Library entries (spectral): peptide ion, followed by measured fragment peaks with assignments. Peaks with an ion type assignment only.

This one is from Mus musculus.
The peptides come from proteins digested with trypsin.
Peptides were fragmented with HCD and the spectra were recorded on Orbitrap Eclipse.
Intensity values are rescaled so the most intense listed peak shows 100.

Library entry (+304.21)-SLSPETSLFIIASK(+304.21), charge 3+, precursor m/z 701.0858
592.362|100 b3
538.352|92 y2
609.389|85 y3
988.525|64 b7-H2O
451.320|55 y1
722.473|52 y4
1006.536|29 b7
818.457|28 b5
120.081|24 immonium F
1119.619|22 b8
574.352|22 b3-H2O
310.140|18 internal PET-H2O
227.103|17 internal PE
505.331|16 b2
835.556|14 y5
1266.688|13 b9
233.165|11 internal LF-CO
261.160|9 internal LF
1101.609|9 b8-H2O
919.505|9 b6
982.624|8 y6
328.150|7 internal PET
305.214|7 intact tag
392.246|6 b1
199.108|5 internal PE-CO
901.494|5 b6-H2O
199.180|5 internal II-CO
591.378|5 y3-H2O
227.175|4 internal II
1091.624|4 a8
704.462|3 y4-H2O
520.341|3 y2-H2O
564.368|3 a3
185.128|3 internal IA
Reliability: 0.99

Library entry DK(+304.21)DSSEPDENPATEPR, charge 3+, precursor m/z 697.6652
272.172|100 y2
670.350|88 y6
1125.513|45 y10
784.393|28 y7
213.087|27 internal PD
255.145|25 y2-NH3
913.435|23 y8
1028.460|19 y9
663.361|19 b3
573.298|18 y5
966.467|18 b6
342.129|17 internal EPD
502.261|16 y4
175.119|13 y1
456.172|11 internal PDEN
185.092|11 internal PD-CO
399.187|9 internal PATE
323.180|9 b3-H2O 2+
548.336|8 b2
938.470|8 a6
750.392|8 b4
895.424|8 y8-H2O
332.185|8 b3 2+
335.679|7 y6 2+
175.071|6 internal SS
169.097|6 internal PA
410.212|6 b5-H2O 2+
401.210|6 y3
483.740|5 b6 2+
948.459|5 b6-H2O
157.060|5 internal SS-H2O
732.381|5 b4-H2O
474.733|5 b6-H2O 2+
375.700|5 b4 2+
819.415|5 b5-H2O
324.119|4 internal EPD-H2O
837.426|4 b5
141.102|4 internal PA-CO
341.145|4 internal ENP
326.675|4 y6-H2O 2+
589.777|4 b8 2+
203.066|4 internal DS
554.749|4 y10-NH3 2+
270.144|3 internal PAT
Reliability: 0.99